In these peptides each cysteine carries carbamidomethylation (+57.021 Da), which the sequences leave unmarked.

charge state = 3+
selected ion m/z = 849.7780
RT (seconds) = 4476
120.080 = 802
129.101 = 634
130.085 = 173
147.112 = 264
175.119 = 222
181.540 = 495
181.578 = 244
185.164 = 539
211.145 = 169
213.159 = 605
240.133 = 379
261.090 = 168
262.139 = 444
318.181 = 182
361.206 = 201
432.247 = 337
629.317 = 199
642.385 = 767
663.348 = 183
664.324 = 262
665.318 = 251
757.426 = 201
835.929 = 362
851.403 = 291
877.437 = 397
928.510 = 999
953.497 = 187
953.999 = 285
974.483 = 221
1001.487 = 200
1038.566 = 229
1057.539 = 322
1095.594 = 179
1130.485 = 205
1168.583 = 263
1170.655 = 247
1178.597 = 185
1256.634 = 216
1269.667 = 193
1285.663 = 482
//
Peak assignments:
- 147.112: y1 +K
- 262.139: y2 +D
- 361.206: y3 +V
- 432.247: y4 +A
- 642.385: y6 +PL
- 1256.634: y11
- 835.929: y15²⁺
- 213.159: b2 +VL
- 877.437: b7
- 974.483: b8 +P
- 1178.597: b10 +GF
- 129.101: y1-H2O
- 130.085: y1-NH3
- 185.164: a2
- 211.145: internal-PL
- 261.090: internal-ME
- 318.181: internal-GFL
- 120.080: imm. F
Best hit: VLMEKEFPGFLENQKDPLAVDK
Match confidence: very likely, 90%
Elemental formula: C116H183N27O35S
Calculated monoisotopic mass: 2546.3091 Da
Bonds covered: 10 of 21
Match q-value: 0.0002
Protein: Protein S100-A10 (S100A10, P60903)
Taxon: Homo sapiens

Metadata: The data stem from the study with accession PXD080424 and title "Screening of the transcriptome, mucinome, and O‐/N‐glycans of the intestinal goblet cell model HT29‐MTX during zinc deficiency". The sample comes from Homo sapiens. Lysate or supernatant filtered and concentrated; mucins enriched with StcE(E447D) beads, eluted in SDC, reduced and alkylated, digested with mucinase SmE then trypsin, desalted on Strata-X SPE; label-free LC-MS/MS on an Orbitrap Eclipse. Protease: trypsin. Instrument and fragmentation method: Orbitrap Eclipse, HCD.